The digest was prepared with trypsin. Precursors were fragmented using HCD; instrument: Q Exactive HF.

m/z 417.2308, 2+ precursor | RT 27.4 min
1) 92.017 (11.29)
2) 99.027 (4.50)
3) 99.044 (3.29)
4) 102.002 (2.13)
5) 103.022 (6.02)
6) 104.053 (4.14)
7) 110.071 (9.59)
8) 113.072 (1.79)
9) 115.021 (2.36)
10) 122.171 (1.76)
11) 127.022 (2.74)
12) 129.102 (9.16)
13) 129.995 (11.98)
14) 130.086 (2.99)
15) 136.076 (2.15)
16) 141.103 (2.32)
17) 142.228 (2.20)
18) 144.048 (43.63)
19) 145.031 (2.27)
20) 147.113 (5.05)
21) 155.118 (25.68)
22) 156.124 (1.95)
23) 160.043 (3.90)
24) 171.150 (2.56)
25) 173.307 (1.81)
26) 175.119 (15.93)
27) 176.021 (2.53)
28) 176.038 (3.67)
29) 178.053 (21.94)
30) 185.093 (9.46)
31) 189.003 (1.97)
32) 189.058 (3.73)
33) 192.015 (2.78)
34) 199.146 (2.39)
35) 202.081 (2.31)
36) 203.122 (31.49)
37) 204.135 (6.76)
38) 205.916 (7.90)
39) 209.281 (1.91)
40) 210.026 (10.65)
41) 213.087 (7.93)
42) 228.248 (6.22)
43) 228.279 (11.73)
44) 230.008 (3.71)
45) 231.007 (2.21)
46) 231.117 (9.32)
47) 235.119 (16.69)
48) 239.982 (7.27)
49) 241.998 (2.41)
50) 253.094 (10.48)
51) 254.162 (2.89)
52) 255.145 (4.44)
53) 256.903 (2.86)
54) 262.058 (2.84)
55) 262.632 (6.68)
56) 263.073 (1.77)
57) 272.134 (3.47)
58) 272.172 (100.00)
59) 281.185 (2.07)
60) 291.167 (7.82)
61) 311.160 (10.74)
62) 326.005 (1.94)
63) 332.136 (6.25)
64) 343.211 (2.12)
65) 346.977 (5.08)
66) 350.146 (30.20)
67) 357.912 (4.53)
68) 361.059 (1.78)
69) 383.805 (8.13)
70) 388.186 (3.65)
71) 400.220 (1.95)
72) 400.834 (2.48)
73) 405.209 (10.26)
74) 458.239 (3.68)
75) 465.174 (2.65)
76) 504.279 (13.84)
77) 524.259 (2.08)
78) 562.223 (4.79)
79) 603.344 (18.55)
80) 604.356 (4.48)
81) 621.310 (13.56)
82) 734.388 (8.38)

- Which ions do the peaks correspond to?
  {"y1 +K": 147.113, "y2 +G": 204.135, "y3 +S": 291.167, "y4 +N": 405.209, "y5 +V": 504.279, "y6 +V": 603.344, "y7 +M": 734.388, "b2 +VM": 231.117, "y1-H2O": 129.102, "y1-NH3": 130.086, "y4-NH3": 388.186, "a2": 203.122, "Imm-M": 104.053}

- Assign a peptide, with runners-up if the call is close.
  VMVVNSGK
Confidence: 99%
Runners-up: nothing close